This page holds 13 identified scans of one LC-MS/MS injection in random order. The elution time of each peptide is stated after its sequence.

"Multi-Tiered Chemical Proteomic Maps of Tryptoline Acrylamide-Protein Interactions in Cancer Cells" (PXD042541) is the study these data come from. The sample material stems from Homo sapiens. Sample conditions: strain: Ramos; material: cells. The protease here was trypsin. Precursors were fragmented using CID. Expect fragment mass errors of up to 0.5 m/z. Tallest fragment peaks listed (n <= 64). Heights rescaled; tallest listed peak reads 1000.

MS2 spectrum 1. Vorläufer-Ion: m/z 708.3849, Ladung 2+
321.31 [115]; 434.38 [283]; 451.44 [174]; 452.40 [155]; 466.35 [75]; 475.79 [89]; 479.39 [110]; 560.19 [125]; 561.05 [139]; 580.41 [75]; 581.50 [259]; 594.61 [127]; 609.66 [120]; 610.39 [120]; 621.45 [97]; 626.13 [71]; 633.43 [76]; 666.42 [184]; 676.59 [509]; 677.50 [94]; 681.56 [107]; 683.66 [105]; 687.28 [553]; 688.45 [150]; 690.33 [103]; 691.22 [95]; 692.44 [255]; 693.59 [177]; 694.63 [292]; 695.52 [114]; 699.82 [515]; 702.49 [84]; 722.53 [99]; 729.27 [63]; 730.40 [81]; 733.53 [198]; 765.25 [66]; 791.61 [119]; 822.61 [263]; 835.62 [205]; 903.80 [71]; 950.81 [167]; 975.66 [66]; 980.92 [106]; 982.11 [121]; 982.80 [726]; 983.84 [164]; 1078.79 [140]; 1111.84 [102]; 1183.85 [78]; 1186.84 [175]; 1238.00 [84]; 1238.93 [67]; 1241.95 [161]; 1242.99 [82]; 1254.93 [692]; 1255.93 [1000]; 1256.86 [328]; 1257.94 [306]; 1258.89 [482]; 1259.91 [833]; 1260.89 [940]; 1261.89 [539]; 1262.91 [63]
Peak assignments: 466.35 is y3, 722.53 is y5, 835.62 is y6, 982.80 is y7, 434.38 is b1, 581.50 is b2, 694.63 is b3, 822.61 is b4, 950.81 is b5, 1078.79 is b6, 1241.95 is b7, 321.31 is y2-NH3, 676.59 is b3-H2O, 699.82 is parent-H2O++, 677.50 is b3-H2O isotope, 695.52 is b3 isotope, 983.84 is y7 isotope, 1242.99 is b7 isotope
Plausible peptides: {"(tmtpro)-EFLQQQYR": "high, 99%"}
RT: 34.6 min

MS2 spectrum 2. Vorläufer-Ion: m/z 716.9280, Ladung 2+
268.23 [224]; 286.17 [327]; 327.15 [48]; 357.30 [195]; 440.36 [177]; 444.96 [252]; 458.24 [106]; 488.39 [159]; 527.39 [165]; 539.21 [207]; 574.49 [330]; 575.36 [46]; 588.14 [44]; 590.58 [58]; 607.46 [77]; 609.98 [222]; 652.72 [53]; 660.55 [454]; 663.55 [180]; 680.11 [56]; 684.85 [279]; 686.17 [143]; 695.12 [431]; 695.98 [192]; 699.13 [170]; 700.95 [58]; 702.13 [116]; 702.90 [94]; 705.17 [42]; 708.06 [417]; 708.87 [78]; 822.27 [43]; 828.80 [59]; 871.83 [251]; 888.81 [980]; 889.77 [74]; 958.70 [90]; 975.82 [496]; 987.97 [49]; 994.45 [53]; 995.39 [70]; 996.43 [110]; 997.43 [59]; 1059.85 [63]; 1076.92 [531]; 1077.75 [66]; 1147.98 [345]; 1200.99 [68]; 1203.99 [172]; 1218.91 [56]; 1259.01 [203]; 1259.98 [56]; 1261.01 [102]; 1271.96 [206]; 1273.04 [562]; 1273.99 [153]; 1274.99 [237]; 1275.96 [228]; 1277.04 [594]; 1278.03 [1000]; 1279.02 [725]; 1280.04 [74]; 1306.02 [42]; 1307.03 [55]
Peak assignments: 607.46 is y2, 888.81 is y5, 444.96 is y5++, 975.82 is y6, 488.39 is y6++, 1076.92 is y7, 539.21 is y7++, 1147.98 is y8, 574.49 is y8++, 1218.91 is y9, 609.98 is y9++, 660.55 is y10++, 286.17 is b3, 357.30 is b4, 458.24 is b5, 1259.01 is b10, 590.58 is y2-NH3, 871.83 is y5-NH3, 958.70 is y6-NH3, 1059.85 is y7-NH3, 1200.99 is y9-H2O, 268.23 is b3-H2O, 440.36 is b5-H2O, 527.39 is b6-H2O, 708.06 is parent-H2O++, 889.77 is y5 isotope, 1077.75 is y7 isotope, 1259.98 is b10 isotope
Plausible peptides: {"(ac)-ATAATSPALK(tmtpro)R": "high, 99%"}
RT: 22.0 min

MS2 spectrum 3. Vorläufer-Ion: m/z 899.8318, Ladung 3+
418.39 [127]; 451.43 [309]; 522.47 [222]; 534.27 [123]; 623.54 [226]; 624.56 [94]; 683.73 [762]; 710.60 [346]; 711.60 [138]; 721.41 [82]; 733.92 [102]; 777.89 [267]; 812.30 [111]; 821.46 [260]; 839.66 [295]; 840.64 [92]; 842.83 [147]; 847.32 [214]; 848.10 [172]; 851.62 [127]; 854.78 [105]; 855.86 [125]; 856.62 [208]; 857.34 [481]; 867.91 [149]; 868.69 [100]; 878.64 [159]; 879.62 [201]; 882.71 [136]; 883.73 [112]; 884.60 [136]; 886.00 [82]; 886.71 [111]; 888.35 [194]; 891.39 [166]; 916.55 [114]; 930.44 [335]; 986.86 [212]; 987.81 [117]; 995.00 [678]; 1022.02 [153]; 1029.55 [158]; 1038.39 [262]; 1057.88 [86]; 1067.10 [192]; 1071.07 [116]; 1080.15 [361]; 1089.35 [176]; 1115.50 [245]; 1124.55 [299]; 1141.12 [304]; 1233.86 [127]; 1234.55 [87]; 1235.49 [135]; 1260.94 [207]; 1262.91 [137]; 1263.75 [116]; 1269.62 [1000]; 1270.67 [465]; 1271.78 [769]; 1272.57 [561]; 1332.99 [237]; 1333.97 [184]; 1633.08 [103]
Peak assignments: 451.43 is y1, 522.47 is y2, 623.54 is y3, 710.60 is y4, 839.66 is y5, 418.39 is b1, 534.27 is b4++, 683.73 is b7++, 733.92 is b8++, 777.89 is b9++, 856.62 is b11++, 930.44 is b12++, 995.00 is b13++, 1038.39 is b14++, 1124.55 is b16++, 1233.86 is b6-NH3, 812.30 is b10-H2O++, 624.56 is y3 isotope, 711.60 is y4 isotope, 840.64 is y5 isotope
Plausible peptides: {"(tmtpro)-LSK(tmtpro)EPSDTSSAFESTAK(tmtpro)": "high, 99%"}
RT: 45.6 min

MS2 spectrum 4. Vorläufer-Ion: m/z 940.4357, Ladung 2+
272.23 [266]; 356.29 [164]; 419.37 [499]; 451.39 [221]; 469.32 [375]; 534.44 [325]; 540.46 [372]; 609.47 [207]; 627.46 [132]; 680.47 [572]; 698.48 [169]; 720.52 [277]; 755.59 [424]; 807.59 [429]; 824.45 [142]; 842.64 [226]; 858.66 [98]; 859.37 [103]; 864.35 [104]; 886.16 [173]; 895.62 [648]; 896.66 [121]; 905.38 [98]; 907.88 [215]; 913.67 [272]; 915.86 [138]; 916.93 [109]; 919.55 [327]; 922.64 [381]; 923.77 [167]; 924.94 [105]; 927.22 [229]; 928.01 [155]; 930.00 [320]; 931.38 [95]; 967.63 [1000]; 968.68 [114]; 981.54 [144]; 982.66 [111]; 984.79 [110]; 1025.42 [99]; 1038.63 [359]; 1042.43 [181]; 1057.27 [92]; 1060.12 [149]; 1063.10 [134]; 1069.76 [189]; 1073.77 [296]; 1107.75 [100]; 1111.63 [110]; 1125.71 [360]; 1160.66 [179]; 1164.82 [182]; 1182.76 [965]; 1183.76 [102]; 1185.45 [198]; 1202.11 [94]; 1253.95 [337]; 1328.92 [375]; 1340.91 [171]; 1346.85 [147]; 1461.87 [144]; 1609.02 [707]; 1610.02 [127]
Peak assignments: 272.23 is y2, 419.37 is y3, 534.44 is y4, 720.52 is y5, 807.59 is y6, 967.63 is y7, 1038.63 is y8, 1125.71 is y9, 1182.76 is y10, 1340.91 is y12, 356.29 is b3, 469.32 is b4, 540.46 is b5, 698.48 is b7, 755.59 is b8, 842.64 is b9, 913.67 is b10, 1073.77 is b11, 1160.66 is b12, 1346.85 is b13, 1461.87 is b14, 1609.02 is b15, 1107.75 is y9-H2O, 451.39 is b4-H2O, 609.47 is b6-H2O, 680.47 is b7-H2O, 895.62 is b10-H2O, 627.46 is b6 or y11++, 896.66 is b10-H2O isotope, 968.68 is y7 isotope, 1183.76 is y10 isotope, 1610.02 is b15 isotope
Plausible peptides: {"(ac)-AELLASAGSAC(cam)SWDFPR": "high, 99%"}
RT: 148.8 min

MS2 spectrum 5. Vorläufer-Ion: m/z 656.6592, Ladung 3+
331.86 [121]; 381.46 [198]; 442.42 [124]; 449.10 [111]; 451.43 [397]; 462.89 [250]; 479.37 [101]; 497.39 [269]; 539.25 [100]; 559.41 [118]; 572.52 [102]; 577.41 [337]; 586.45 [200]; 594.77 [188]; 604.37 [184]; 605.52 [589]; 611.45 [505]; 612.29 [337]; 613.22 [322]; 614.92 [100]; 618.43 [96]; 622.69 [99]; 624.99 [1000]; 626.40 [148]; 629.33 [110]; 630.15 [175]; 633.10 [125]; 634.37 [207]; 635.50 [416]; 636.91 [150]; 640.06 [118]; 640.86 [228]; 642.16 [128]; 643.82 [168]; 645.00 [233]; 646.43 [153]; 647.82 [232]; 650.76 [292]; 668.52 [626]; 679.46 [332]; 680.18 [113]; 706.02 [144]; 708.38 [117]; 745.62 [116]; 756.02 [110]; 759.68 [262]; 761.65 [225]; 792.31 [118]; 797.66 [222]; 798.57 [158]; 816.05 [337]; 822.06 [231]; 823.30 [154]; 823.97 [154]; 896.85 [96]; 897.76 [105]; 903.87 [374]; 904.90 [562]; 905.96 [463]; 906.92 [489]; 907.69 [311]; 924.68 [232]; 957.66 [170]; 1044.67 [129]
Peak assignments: 451.43 is y1, 611.45 is y2, 668.52 is y3, 797.66 is y4, 957.66 is y5, 479.37 is y5++, 1044.67 is y6, 604.37 is y7++, 442.42 is b1, 605.52 is b2, 331.86 is b3++, 761.65 is b4, 381.46 is b4++, 924.68 is b5, 462.89 is b5++, 586.45 is b7++, 679.46 is b9++, 759.68 is b10++, 497.39 is b6-H2O++, 577.41 is a2 or b7-H2O++
Plausible peptides: {"(tmtpro)-HYGVYSC(cam)EGC(cam)K(tmtpro)": "high, 99%"}
RT: 17.8 min

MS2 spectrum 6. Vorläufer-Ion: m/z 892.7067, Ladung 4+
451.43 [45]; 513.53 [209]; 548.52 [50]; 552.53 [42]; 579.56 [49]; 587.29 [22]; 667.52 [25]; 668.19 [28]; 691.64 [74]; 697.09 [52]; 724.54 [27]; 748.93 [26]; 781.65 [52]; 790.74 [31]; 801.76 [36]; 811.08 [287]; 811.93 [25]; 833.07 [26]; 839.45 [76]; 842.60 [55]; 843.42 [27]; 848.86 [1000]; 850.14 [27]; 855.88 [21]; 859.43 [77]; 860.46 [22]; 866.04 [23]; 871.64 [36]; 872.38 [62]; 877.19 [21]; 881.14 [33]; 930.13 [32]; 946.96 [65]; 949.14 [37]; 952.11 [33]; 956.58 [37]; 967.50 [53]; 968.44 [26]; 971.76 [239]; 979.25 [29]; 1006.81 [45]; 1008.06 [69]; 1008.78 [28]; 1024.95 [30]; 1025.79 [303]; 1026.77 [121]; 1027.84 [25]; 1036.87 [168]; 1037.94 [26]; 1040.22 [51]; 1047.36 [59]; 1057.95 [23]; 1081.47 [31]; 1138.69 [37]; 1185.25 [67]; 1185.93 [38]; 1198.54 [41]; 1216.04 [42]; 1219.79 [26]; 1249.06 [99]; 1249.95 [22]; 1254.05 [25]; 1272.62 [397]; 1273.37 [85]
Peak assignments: 451.43 is y1, 667.52 is y3, 724.54 is y4, 1025.79 is y7, 513.53 is y7++, 1138.69 is y8, 748.93 is y11++, 1036.87 is b12++, 811.08 is b15+++, 1272.62 is b16++, 848.86 is b16+++, 1026.77 is y7 isotope
Plausible peptides: {"(tmtpro)-GSYHLDWDK(tmtpro)MDDPNFIPFGGDTK(tmtpro)": "high, 99%"}
RT: 112.3 min

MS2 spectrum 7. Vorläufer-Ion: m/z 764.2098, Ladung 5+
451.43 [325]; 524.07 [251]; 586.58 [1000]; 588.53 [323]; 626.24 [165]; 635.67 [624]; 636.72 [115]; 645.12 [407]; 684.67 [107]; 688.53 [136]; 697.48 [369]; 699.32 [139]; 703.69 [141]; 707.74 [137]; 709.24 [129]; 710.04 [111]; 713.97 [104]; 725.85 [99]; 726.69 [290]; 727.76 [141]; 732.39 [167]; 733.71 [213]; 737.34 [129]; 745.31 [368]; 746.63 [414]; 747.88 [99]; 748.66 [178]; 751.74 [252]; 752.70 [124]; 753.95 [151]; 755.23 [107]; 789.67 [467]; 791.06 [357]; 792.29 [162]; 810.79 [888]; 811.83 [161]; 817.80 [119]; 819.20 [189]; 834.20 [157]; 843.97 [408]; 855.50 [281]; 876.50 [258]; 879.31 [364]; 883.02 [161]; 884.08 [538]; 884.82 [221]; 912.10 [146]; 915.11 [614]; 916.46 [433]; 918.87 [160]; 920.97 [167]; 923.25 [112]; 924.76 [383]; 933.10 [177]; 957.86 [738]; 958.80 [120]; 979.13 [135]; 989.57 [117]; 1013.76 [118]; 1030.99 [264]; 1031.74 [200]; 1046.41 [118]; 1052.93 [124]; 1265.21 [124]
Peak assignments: 451.43 is y1, 588.53 is y4++, 645.12 is y5++, 726.69 is y6++, 791.06 is y7++, 855.50 is y8++, 884.08 is y9++, 1030.99 is y11++, 733.71 is y12+++, 697.48 is b9++, 753.95 is b10++, 810.79 is b11++, 879.31 is b12++, 586.58 is b12+++, 635.67 is b13+++, 746.63 is b16+++, 789.67 is b17+++, 1265.21 is b18++, 843.97 is b18+++, 924.76 is b20+++
Plausible peptides: {"(tmtpro)-DRTEEEEISLIHFFGEEYLEYK(tmtpro)K(tmtpro)": "high, 99%"}
RT: 136.1 min

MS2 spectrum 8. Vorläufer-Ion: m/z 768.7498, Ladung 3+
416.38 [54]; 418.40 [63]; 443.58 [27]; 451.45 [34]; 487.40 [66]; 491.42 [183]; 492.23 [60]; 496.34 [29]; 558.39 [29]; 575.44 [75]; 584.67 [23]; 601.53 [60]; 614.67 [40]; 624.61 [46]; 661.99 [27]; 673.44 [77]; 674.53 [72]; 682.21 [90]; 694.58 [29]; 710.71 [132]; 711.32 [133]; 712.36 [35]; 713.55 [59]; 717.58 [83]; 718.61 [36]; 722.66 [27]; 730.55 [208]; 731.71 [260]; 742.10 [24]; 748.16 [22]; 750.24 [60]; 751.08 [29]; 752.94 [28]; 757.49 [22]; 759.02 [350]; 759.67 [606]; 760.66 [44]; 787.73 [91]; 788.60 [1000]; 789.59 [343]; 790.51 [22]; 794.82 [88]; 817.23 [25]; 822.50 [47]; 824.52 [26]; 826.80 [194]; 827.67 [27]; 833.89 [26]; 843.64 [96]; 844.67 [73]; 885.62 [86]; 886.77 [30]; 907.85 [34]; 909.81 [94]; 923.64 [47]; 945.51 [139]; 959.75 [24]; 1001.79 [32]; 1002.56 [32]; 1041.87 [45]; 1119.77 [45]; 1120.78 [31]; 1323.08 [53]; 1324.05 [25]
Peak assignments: 416.38 is y3, 487.40 is y4, 558.39 is y5, 730.55 is y7, 843.64 is y8, 661.99 is y13++, 710.71 is y14++, 759.02 is y15++, 794.82 is y16++, 907.85 is y18++, 491.42 is b1, 717.58 is b3, 788.60 is b4, 885.62 is b5, 624.61 is b9++, 682.21 is b10++, 731.71 is b11++, 909.81 is b15++, 1001.79 is b17++, 492.23 is b1 isotope, 718.61 is b3 isotope, 789.59 is b4 isotope, 886.77 is b5 isotope
Plausible peptides: {"(tmtpro)-WPEAPPPPADVLGDAALQR": "high, 99%"}
RT: 114.7 min

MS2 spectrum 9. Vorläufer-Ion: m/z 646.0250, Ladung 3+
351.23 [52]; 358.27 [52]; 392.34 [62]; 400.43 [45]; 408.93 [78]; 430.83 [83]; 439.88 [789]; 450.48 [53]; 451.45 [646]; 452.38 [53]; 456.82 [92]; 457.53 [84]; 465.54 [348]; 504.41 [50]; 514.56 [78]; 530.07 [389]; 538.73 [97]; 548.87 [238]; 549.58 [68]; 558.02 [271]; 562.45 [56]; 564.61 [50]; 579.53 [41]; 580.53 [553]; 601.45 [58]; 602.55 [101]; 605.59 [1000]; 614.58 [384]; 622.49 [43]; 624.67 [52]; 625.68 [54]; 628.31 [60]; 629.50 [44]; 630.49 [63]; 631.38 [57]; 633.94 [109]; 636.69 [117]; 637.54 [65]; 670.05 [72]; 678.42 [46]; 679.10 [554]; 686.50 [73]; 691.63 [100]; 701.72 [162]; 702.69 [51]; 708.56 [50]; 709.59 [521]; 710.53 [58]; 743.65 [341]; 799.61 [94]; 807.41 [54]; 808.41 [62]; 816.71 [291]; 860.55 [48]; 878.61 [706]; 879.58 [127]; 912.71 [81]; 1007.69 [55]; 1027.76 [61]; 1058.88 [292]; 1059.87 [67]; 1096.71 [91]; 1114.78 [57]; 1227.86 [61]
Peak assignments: 451.45 is y1, 580.53 is y2, 709.59 is y3, 392.34 is b1, 799.61 is b4, 912.71 is b5, 456.82 is b5++, 1027.76 is b6, 514.56 is b6++, 1114.78 is b7, 558.02 is b7++, 1227.86 is b8, 614.58 is b8++, 679.10 is b9++, 743.65 is b10++, 562.45 is y2-H2O, 691.63 is y3-H2O, 1007.69 is y6-NH3, 1096.71 is b7-H2O, 548.87 is b7-H2O++, 605.59 is b8-H2O++, 670.05 is b9-H2O++, 452.38 is y1 isotope, 710.53 is y3 isotope
Plausible peptides: {"(tmtpro)-SPFYLDSLEEK(tmtpro)": "high, 99%"}
RT: 95.4 min

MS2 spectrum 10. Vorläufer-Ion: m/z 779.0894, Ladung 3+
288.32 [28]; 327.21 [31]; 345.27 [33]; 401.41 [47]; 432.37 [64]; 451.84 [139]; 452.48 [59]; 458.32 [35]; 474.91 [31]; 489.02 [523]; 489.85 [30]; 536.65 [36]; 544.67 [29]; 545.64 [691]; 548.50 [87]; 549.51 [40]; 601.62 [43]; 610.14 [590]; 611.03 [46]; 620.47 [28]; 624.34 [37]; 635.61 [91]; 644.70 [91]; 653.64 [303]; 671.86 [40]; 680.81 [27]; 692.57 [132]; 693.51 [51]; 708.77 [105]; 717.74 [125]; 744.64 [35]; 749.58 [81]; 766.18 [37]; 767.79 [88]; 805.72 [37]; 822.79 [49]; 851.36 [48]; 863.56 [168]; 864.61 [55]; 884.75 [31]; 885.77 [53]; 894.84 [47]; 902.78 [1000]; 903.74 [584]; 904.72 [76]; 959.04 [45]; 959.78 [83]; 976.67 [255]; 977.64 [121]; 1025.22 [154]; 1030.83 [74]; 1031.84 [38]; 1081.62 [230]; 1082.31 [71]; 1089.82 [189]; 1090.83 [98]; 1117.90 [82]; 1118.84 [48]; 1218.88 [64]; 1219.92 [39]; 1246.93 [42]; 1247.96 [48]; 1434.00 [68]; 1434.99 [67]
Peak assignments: 288.32 is y2, 401.41 is y3, 548.50 is y4, 635.61 is y5, 692.57 is y6, 805.72 is y7, 902.78 is y8, 451.84 is y8++, 1030.83 is y9, 1117.90 is y10, 1246.93 is y11, 680.81 is y12++, 549.51 is b2, 620.47 is b3, 749.58 is b4, 863.56 is b5, 976.67 is b6, 489.02 is b6++, 1089.82 is b7, 545.64 is b7++, 1218.88 is b8, 610.14 is b8++, 653.64 is b9++, 1434.00 is b10, 717.74 is b10++, 766.18 is b11++, 822.79 is b12++, 851.36 is b13++, 884.75 is y8-H2O, 644.70 is b9-H2O++, 708.77 is b10-H2O++, 693.51 is y6 isotope, 864.61 is b5 isotope, 903.74 is y8 isotope, 977.64 is b6 isotope, 1031.84 is y9 isotope, 1090.83 is b7 isotope, 1118.84 is y10 isotope, 1219.92 is b8 isotope, 1434.99 is b10 isotope
Plausible peptides: {"(tmtpro)-EDAENLLESQPLGSFLIR": "high, 99%"}
RT: 143.5 min

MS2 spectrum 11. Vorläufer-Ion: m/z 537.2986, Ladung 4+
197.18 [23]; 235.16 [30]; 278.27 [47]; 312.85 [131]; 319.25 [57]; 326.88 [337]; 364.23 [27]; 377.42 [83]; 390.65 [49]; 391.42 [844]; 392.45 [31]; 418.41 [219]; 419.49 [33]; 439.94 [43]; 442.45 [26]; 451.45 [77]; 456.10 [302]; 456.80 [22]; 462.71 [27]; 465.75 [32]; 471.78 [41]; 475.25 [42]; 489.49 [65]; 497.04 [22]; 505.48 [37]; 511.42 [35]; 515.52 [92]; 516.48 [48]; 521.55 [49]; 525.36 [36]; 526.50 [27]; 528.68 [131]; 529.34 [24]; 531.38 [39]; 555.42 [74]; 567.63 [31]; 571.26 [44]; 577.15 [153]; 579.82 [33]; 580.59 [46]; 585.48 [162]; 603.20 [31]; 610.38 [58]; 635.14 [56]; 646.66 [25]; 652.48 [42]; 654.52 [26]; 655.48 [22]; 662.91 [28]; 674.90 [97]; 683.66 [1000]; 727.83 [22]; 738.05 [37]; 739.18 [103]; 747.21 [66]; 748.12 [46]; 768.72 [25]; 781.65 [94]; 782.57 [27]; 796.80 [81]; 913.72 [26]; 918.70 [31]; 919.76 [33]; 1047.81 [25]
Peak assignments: 319.25 is y3, 555.42 is y5, 654.52 is y6, 528.68 is y10++, 585.48 is y11++, 635.14 is y12++, 683.66 is y13++, 456.10 is y13+++, 515.52 is b2, 652.48 is b3, 326.88 is b3++, 781.65 is b4, 391.42 is b4++, 646.66 is b9++, 747.21 is b11++, 796.80 is b12++, 739.18 is y14-H2O++, 418.41 is y4 or b1, 782.57 is b4 isotope
Plausible peptides: {"(tmtpro)-IPHEPVINSSNVHVGSR": "high, 99%"}
RT: 24.8 min

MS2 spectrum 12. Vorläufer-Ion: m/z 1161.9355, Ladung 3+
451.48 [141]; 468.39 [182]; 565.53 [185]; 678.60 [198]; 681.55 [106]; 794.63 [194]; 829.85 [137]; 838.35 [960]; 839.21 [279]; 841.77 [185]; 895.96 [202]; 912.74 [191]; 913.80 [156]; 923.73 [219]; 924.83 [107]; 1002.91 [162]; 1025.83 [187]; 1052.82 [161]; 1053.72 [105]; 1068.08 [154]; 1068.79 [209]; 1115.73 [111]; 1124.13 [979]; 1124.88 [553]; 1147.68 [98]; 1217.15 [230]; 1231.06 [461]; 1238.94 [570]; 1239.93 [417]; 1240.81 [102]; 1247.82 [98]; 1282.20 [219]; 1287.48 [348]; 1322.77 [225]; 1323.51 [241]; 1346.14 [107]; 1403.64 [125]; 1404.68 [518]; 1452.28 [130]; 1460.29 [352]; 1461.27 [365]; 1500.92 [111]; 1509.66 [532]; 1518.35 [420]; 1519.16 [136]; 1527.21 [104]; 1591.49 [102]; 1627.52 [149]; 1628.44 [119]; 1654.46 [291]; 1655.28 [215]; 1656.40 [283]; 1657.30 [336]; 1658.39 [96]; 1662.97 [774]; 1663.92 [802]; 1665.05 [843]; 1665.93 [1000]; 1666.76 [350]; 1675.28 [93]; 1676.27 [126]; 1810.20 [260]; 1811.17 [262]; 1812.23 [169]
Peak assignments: 451.48 is y1, 565.53 is y2, 678.60 is y3, 912.74 is y5, 1025.83 is y6, 895.96 is y12++, 1002.91 is y14++, 1346.14 is y20++, 468.39 is b1, 681.55 is b3, 1403.64 is b21++, 1460.29 is b22++, 794.63 is y10++ or b4
Plausible peptides: {"(tmtpro)-YVNLEEADNQTLDSYRNEIAYLNK(tmtpro)": "high, 99%"}
RT: 112.2 min

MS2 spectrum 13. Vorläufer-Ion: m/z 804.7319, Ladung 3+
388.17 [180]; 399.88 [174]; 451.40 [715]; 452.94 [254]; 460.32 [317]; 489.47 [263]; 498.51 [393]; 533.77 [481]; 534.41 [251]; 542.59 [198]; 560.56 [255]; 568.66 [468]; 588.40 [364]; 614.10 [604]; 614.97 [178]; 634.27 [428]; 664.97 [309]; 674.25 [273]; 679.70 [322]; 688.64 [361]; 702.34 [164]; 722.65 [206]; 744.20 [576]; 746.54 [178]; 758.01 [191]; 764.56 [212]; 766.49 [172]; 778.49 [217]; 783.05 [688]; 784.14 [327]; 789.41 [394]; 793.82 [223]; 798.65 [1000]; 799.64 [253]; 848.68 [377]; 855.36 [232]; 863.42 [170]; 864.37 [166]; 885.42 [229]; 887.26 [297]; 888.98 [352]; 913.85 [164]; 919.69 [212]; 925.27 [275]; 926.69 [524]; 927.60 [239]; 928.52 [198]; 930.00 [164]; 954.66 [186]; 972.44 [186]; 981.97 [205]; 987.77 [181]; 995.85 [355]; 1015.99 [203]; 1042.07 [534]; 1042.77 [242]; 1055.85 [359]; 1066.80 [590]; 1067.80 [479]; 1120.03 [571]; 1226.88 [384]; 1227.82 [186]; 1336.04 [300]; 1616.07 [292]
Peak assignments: 460.32 is y4, 588.40 is y5, 798.65 is y7, 399.88 is y7++, 926.69 is y8, 1055.85 is y9, 674.25 is y11++, 783.05 is y13++, 489.47 is b2, 560.56 is b3, 688.64 is b4, 848.68 is b5, 995.85 is b6, 1066.80 is b7, 1226.88 is b8, 679.70 is b9++, 744.20 is b10++, 1120.03 is b17++, 542.59 is b3-H2O, 799.64 is y7 isotope, 927.60 is y8 isotope, 1067.80 is b7 isotope, 1227.82 is b8 isotope
Plausible peptides: {"(tmtpro)-AIAQC(cam)FAC(cam)MEQPLQEGVR": "high, 99%"}
RT: 98.4 min